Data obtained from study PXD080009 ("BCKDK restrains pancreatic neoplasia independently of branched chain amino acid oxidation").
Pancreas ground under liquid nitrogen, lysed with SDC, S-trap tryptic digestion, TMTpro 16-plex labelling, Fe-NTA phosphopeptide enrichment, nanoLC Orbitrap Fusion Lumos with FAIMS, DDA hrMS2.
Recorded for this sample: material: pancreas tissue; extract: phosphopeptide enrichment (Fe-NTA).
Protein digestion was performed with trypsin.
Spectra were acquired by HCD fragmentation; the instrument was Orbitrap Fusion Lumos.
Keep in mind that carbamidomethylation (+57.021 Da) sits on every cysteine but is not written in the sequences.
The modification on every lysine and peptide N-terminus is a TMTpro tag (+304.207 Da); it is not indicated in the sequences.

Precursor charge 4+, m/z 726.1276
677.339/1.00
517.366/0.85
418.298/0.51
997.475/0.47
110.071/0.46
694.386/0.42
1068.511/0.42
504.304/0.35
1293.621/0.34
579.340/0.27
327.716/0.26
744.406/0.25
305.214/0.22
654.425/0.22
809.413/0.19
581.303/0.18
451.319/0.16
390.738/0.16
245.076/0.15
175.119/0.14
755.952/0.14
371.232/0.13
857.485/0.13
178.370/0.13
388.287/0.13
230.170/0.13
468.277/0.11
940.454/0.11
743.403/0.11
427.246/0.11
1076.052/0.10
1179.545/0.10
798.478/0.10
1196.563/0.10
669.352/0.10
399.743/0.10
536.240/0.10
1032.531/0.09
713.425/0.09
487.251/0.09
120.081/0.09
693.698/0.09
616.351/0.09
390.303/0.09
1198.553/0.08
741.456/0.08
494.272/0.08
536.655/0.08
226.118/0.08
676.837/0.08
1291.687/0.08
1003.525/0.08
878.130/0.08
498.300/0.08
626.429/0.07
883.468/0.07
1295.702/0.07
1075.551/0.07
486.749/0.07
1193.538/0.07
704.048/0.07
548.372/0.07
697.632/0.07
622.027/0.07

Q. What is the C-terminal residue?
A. R, arginine.

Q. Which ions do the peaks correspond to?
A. 517.366 (b2+), 418.298 (b1+), 997.475 (y9+), 110.071 (imm. H), 694.386 (y6+), 1068.511 (y10+), 1293.621 (y12+), 327.716 (b3++), 305.214 (intact tag), 654.425 (b3+), 809.413 (y7+), 581.303 (y5+), 390.738 (b5-H2O++), 175.119 (y1+), 755.952 (b10-H3PO4++), 371.232 (b4++), 940.454 (y8+), 1076.052 (y19-H3PO4++ 13C), 1179.545 (y11-NH3+), 798.478 (b5+), 1196.563 (y11+), 399.743 (b5++), 120.081 (imm. F), 390.303 (a1+), 741.456 (b4+), 494.272 (y4+), 226.118 (internal-PQ), 1003.525 (y17-H3PO4++), 626.429 (a3+), 1075.551 (y19-H3PO4++)

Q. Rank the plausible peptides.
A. LVHSGPGKGS(ph)PQAGMDLSFATR
Confidence: firm, 99%